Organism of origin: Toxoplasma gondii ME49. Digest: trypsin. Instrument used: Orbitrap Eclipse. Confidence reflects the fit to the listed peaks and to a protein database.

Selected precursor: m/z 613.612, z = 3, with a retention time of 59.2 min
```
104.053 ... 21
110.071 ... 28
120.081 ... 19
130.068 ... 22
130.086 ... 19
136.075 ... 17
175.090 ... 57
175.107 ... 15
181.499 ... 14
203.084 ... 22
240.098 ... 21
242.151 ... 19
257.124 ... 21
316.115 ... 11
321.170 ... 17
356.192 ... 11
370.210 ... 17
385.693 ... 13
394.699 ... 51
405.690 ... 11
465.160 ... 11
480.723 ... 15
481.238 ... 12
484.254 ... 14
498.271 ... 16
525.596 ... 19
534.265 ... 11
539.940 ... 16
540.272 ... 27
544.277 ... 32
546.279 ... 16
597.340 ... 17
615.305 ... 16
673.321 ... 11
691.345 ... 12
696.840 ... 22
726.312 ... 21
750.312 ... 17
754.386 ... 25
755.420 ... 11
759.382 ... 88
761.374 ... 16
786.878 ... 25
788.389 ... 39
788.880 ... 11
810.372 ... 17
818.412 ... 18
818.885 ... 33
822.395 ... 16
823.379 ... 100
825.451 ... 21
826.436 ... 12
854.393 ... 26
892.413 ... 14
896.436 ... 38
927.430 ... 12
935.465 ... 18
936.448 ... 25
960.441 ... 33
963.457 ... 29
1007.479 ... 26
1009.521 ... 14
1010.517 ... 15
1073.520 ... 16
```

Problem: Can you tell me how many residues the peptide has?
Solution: Number of residues: 16.

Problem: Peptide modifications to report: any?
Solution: Yes, it is modified: oxidation on M13.

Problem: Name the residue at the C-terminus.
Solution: Arginine, symbol R.

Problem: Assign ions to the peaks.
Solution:
726.312	y6
823.379	y7
960.441	y8
480.723	y8^2
1073.520	y9
615.305	y11^2
696.840	y12^2
818.885	y14^2
854.393	y15^2
203.084	b2
759.382	y7-64
896.436	y8-64
1009.521	y9-64
786.878	y14-64^2
810.372	y14-17^2
822.395	y15-64^2
750.312	b14-18^2
175.090	a2
316.115	AED internal
465.160	EDYG internal
104.053	M immonium
110.071	H immonium
120.081	F immonium
136.075	Y immonium
1010.517	y9-64 M+1

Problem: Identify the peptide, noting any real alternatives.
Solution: MAEDYGVLHPEGM[+15.9949]AFR
Match confidence: very high

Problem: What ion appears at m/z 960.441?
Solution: The ion y8 accounts for m/z 960.441: the last 8 residues (HPEGMAFR), charge 1+.

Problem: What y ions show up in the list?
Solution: y6, y7, y8, y9, y11, y12, y14 and y15.